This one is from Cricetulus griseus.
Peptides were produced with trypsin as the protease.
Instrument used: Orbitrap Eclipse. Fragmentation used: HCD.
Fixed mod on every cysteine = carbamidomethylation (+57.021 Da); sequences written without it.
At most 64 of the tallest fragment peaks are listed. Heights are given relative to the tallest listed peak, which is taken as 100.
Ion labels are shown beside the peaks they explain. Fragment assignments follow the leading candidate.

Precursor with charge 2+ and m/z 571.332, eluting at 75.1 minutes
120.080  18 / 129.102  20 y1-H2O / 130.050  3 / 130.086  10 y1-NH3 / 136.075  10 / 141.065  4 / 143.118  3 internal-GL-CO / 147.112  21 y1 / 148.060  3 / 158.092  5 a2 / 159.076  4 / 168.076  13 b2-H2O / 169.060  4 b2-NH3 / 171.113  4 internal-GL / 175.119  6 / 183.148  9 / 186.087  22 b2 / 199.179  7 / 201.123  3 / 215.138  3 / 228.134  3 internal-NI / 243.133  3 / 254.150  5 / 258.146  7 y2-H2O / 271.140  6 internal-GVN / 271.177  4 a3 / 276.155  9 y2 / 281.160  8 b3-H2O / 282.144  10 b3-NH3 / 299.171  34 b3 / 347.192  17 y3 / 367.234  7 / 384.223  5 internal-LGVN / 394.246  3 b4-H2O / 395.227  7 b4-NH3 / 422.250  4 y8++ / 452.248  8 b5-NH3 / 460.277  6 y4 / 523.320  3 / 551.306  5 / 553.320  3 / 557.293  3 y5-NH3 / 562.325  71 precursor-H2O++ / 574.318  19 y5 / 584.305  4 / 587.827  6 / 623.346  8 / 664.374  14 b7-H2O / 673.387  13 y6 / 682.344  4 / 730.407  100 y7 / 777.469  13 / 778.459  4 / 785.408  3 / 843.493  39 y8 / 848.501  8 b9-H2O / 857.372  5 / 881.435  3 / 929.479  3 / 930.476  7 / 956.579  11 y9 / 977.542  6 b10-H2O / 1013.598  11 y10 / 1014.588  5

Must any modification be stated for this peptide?
None.

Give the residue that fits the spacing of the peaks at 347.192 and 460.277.
The peaks are 113.085 apart, matching leucine or isoleucine (L/I) with residue mass 113.084.

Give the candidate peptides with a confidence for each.
QGLLGVNIAEK (confidence 0.99)

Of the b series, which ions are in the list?
b2 and b3.

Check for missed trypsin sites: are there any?
Missed cleavages: none.

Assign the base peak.
The annotation at m/z 730.407 is y7, which stands for the last 7 residues (GVNIAEK), charge 1+.

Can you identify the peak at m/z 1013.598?
m/z 1013.598: y10, the last 10 residues (GLLGVNIAEK), charge 1+.